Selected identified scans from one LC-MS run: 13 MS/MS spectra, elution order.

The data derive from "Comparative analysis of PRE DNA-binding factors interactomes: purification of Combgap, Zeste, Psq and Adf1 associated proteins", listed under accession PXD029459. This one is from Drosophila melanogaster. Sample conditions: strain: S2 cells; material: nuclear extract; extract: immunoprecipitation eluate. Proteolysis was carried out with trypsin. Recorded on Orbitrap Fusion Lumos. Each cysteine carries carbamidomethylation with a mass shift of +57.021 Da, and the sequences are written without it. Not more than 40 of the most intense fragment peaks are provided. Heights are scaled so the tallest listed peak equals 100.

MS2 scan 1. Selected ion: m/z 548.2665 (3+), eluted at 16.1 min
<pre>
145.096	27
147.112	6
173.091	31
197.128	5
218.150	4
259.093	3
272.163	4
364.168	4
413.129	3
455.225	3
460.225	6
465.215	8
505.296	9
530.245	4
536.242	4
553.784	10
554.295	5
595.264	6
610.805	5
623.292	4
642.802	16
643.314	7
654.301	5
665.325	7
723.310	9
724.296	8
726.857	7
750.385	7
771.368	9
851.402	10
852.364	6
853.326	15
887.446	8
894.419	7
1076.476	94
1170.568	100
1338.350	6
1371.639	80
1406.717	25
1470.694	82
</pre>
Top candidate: TAVSNPGEHSAM(+15.99)QVAK
Confidence: very high
Peak identities:
y11+	1170.568
y14+	1470.694
y13+	1371.639
b2+	173.091
a2+	145.096
y12++	642.802
y15++	771.368
y8+	887.446
y14-H2O++	726.857
y7+	750.385
y1+	147.112
y12-CH4SO++	610.805
b3+	272.163
y2+	218.150
b5-H2O+	455.225

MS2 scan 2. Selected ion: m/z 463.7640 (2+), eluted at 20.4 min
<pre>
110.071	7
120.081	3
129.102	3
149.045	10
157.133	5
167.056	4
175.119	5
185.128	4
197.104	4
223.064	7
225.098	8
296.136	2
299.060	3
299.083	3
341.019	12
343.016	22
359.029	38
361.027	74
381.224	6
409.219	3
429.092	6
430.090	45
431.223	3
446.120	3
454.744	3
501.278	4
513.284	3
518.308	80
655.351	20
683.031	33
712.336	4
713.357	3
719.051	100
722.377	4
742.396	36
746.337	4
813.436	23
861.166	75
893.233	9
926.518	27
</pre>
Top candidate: LASHPVFR
Confidence: high
Peak identities:
y4+	518.308
y6+	742.396
prec+	926.518
y7+	813.436
immonium H	110.071
a4+	381.224
a2+	157.133
y1+	175.119
b2+	185.128
y4-NH3+	501.278
immonium F	120.081
b4+	409.219
ASH internal	296.136

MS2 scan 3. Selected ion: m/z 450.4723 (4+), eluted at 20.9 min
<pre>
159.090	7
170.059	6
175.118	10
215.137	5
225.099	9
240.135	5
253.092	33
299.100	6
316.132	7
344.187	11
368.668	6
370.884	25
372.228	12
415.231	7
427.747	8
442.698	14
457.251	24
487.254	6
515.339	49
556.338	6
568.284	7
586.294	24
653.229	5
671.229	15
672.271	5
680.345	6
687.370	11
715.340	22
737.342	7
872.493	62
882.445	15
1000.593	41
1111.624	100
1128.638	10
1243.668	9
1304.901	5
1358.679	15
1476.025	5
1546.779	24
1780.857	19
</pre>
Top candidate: DHSTDDQKEIDALRR
Confidence: very high
Peak identities:
y9-NH3+	1111.624
y7+	872.493
y4+	515.339
y8+	1000.593
b2+	253.092
y13+	1546.779
y11+	1358.679
b6+	671.229
y6++	372.228
y9+	1128.638
y1+	175.118
y10+	1243.668
a2+	225.099
y7-H2O++	427.747
y10+++	415.231
y12+++	487.254

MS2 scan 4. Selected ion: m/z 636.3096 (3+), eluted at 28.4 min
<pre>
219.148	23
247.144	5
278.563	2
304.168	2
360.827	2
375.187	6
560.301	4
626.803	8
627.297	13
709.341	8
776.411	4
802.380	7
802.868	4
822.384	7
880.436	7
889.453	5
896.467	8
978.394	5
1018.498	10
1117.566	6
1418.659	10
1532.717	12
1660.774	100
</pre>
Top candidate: FVGADGNEVELTDEQRK
Confidence: high
Peak identities:
y15+	1660.774
a2+	219.148
y13+	1532.717
y8+	1018.498
y12++	709.341
y14++	802.380
y16++	880.436
y15-NH3++	822.384
y9+	1117.566
b2+	247.144
b3+	304.168

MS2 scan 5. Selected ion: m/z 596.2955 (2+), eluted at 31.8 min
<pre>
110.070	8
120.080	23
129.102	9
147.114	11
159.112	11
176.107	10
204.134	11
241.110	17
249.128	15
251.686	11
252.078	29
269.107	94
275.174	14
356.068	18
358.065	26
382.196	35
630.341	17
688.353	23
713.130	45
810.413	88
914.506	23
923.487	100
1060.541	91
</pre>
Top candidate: MHNLVSYAEK
Confidence: high
Peak identities:
y8+	923.487
b2+	269.107
y9+	1060.541
a2+	241.110
y1+	147.114
y1-H2O+	129.102
immonium H	110.070

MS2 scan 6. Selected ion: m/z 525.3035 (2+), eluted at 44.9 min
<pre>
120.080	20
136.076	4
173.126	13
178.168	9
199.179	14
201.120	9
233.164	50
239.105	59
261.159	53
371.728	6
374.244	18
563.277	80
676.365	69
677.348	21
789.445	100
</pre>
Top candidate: FLIIGSAGSGK
Confidence: high
Peak identities:
y9+	789.445
y7+	563.277
y8+	676.365
b2+	261.159
a2+	233.164
immonium F	120.080
b3+	374.244

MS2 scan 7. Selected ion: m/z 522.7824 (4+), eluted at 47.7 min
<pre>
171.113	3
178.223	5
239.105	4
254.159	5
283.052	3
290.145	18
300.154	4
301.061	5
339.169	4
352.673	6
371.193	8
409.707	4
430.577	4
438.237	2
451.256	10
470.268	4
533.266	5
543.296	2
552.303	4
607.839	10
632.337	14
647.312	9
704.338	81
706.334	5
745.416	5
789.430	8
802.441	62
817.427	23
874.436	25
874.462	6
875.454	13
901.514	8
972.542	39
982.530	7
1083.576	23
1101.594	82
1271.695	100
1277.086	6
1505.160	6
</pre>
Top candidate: RPYTEGLGLEAVGIVKDDR
Confidence: very high
Peak identities:
y12+	1271.695
y10+	1101.594
b6+	704.338
y7+	802.441
y9+	972.542
b8+	874.436
b7+	817.427
y10-H2O+	1083.576
y2+	290.145
y5+	632.337
y11++	607.839
y8++	451.256
b5+	647.312
y8+	901.514
GLEA internal	371.193
b6++	352.673
b2+	254.159
y4+	533.266
y6+	745.416
EGL internal	300.154
GL internal	171.113

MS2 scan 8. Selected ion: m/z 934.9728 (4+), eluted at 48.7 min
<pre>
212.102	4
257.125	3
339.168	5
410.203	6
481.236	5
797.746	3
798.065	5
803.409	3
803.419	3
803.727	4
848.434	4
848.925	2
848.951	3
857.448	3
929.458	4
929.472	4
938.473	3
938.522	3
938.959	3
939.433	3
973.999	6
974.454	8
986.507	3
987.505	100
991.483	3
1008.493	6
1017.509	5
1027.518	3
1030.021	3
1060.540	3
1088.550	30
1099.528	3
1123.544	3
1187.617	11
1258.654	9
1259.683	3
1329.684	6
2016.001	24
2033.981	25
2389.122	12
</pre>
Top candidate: QQVAAGPGAAQNHLQQLYASPNYAAVTPSENSINVK
Confidence: high
Peak identities:
y9+	987.505
y10+	1088.550
b20+	2033.981
b20-H2O+	2016.001
y11+	1187.617
y12+	1258.654
b19++	973.999
b20-H2O++	1008.493
y13+	1329.684
b4-NH3+	410.203
b5-NH3+	481.236
b20++	1017.509
b3-NH3+	339.168
PN internal	212.102
b17-NH3++	848.434
b18-H2O++	929.472
b2+	257.125
y7+	803.419
y27+++	986.507
y20-H2O++	1060.540
b18++	938.473

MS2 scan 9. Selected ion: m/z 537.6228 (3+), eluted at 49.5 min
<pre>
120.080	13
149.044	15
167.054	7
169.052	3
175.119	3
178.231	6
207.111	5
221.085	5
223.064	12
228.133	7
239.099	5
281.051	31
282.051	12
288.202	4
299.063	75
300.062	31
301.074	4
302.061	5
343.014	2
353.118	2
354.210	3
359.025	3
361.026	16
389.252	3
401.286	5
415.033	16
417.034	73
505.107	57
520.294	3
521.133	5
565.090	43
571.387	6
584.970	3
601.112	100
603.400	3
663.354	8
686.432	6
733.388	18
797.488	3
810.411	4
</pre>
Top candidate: KPGAPPDFDDGLILR
Confidence: high
Peak identities:
immonium F	120.080
b7+	663.354
y6+	686.432
y5+	571.387
y3+	401.286
y2+	288.202
b8+	810.411
b4+	354.210
y1+	175.119

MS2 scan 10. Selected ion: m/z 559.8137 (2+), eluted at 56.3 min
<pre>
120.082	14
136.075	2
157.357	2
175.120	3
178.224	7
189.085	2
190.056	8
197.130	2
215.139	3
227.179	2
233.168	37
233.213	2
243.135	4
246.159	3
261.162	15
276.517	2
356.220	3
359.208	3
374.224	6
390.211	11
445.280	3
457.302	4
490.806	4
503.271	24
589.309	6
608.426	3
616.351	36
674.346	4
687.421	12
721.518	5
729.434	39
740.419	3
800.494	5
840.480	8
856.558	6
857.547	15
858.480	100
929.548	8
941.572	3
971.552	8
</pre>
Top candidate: FLELLEQAR
Confidence: very high
Peak identities:
y7+	858.480
y6+	729.434
a2+	233.168
y5+	616.351
y4+	503.271
b2+	261.162
immonium F	120.082
b3+	390.211
y8+	971.552
y3+	374.224
LE internal	243.135
y6-H2O++	356.220
y2+	246.159
y1+	175.120
LL internal	227.179

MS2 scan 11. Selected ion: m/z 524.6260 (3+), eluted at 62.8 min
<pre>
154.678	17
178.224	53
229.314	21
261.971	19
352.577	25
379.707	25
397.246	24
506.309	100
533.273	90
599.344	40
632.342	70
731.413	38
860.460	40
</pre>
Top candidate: LLVDSALEVVTQER
Confidence: high
Peak identities:
y4+	533.273
y5+	632.342
y7+	860.460
b6+	599.344
y6+	731.413

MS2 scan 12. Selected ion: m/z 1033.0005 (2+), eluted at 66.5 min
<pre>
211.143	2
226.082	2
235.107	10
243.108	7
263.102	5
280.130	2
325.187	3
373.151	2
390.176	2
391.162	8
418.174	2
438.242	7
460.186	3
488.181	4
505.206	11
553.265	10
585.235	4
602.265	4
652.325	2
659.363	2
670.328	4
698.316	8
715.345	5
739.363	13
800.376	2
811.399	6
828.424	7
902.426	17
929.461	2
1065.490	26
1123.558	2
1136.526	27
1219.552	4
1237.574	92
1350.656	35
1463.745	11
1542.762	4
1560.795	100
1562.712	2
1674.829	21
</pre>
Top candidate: DFQNPLITAYYSVDYQK
Confidence: very high
Peak identities:
y13+	1560.795
y10+	1237.574
y11+	1350.656
y9+	1136.526
y8+	1065.490
y14+	1674.829
y7+	902.426
y6+	739.363
y12+	1463.745
b4+	505.206
a2+	235.107
y4+	553.265
b6-NH3+	698.316
b3+	391.162
QN internal	243.108
b7+	828.424
b7-NH3+	811.399
b6+	715.345
b2+	263.102
b5-NH3+	585.235
b5+	602.265
b4-NH3+	488.181
y10-H2O+	1219.552
NPL internal	325.187
y5+	652.325
b8+	929.461
b3-H2O+	373.151
PL internal	211.143
FQN internal	390.176

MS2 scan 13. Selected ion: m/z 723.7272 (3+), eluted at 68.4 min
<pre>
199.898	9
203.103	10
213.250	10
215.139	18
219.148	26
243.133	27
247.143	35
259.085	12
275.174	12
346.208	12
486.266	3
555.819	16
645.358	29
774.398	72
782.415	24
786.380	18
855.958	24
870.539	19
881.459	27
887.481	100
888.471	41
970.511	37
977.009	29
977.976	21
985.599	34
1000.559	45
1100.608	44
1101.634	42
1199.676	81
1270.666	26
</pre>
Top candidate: LEELEATIAAQLLELQEQK
Confidence: high
Peak identities:
y7+	887.481
y10+	1199.676
y6+	774.398
y8+	1000.559
b9+	970.511
y5+	645.358
b8-H2O+	881.459
b2+	243.133
b7+	786.380
a2+	215.139
y9-H2O++	555.819
y2+	275.174